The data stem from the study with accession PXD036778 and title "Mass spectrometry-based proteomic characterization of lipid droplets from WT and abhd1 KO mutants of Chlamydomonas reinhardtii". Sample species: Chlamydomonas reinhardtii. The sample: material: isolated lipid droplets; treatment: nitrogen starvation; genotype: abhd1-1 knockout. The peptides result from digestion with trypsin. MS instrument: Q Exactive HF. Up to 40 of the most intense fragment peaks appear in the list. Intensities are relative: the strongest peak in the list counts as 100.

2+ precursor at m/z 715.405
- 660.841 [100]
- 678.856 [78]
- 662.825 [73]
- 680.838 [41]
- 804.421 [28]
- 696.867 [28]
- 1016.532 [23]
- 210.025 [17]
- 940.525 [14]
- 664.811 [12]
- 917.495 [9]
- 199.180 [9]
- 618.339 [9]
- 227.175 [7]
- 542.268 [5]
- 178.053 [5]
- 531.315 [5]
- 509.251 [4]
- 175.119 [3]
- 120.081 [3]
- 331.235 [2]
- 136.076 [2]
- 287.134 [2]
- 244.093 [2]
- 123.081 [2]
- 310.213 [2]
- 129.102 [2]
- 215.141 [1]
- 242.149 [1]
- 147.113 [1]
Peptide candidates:
1) ILTANLWSAELAK: strong
PTMs: none; Intensity explained: 15%; Bond coverage: 7 of 12; Observed mass: 1428.795 Da; Order not shown by the fragments: T3-N5, A9-E10, L11-A12
Explained peaks:
ion	m/z
y1-H2O	129.102
y1	147.113
a2	199.180
b2	227.175
b3-H2O	310.213
y3	331.235
y5	531.315
y6	618.339
y7	804.421
y8	917.495